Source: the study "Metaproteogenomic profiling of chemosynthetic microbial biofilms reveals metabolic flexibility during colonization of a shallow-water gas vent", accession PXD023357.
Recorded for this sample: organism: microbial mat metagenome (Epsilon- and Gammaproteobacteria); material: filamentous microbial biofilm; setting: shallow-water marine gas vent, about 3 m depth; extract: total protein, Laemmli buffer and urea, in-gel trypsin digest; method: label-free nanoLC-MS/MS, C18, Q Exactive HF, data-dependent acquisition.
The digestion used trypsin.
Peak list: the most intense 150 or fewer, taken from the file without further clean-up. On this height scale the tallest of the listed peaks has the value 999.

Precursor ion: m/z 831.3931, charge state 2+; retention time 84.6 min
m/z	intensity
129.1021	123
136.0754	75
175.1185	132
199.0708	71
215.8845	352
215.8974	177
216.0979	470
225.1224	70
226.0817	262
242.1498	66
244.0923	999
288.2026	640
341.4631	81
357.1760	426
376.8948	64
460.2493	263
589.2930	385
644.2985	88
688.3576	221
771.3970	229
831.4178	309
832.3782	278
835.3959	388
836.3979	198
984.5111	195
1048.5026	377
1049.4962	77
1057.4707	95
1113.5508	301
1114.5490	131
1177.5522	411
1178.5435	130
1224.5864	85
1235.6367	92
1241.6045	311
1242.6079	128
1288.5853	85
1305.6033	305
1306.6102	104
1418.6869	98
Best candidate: NEIQENVM(+15.99)VEGDLR
ID confidence: firm, 99%
Lower-ranked matches: none found
Calculated monoisotopic mass: 1660.7726 Da
Share of listed intensity explained: 78%
Cleavages seen: 10 of 13
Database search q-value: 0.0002
Precursor neutral mass: 1660.772 Da
Annotation:
- 244.0923: b2
- 288.2026: y2
- 216.0979: a2
- 357.1760: b3
- 1177.5522: y10
- 835.3959: y7
- 589.2930: y5
- 1048.5026: y9
- 1241.6045: y11-CH4SO
- 1305.6033: y11
- 1113.5508: y10-CH4SO
- 460.2493: y4
- 226.0817: b2-H2O
- 771.3970: y7-CH4SO
- 688.3576: y6
- 836.3979: y7 13C
- 984.5111: y9-CH4SO
- 175.1185: y1
- 1114.5490: y10-CH4SO 13C
- 1242.6079: y11-CH4SO 13C
- 1306.6102: y11 13C
- 1418.6869: y12
- 644.2985: y11-H2O^2+
- 1288.5853: y11-NH3
- 242.1498: internal-IQ